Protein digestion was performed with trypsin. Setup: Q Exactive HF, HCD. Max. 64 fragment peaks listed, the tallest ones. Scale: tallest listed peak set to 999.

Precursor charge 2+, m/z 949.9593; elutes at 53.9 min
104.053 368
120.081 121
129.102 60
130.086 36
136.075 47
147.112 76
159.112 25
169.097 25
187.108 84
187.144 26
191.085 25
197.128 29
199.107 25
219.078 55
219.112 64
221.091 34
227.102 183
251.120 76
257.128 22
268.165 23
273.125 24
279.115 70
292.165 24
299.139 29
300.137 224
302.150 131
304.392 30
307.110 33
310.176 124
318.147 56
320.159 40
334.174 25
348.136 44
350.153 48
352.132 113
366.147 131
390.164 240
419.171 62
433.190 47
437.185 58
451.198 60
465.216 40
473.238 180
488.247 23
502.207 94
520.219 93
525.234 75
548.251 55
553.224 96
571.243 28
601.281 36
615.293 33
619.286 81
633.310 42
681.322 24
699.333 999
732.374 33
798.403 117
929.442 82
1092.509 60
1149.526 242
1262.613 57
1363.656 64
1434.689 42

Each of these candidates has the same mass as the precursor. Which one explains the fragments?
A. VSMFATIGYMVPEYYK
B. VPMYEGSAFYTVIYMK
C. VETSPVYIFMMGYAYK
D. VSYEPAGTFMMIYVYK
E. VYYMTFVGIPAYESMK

Choice A (VSMFATIGYMVPEYYK).

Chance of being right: 0.99
Fragment ions:
- y1, 147.112
- y2, 310.176
- y3, 473.238
- y5, 699.333
- y6, 798.403
- y7, 929.442
- y8, 1092.509
- y9, 1149.526
- y10, 1262.613
- y11, 1363.656
- y12, 1434.689
- b2, 187.108
- b3, 318.147
- b4, 465.216
- y1-H2O, 129.102
- y1-NH3, 130.086
- y2-H2O, 292.165
- y5-H2O, 681.322
- b2-H2O, 169.097
- b3-H2O, 300.137
- b6-H2O, 619.286
- b7-H2O, 732.374
- a2, 159.112
- SM-CO internal, 191.085
- VP internal, 197.128
- PE-CO internal, 199.107
- SM internal, 219.078
- FA internal, 219.112
- GY internal, 221.091
- PE internal, 227.102
- MF-CO internal, 251.120
- MF internal, 279.115
- FAT-H2O internal, 302.150
- FAT internal, 320.159
- IGY internal, 334.174
- SMF-H2O internal, 348.136
- MFA internal, 350.153
- GYM internal, 352.132
- SMF internal, 366.147
- PEY internal, 390.164
- SMFA internal, 437.185
- MFAT internal, 451.198
- PEYY internal, 553.224
- Imm-M, 104.053
- Imm-F, 120.081
- Imm-Y, 136.075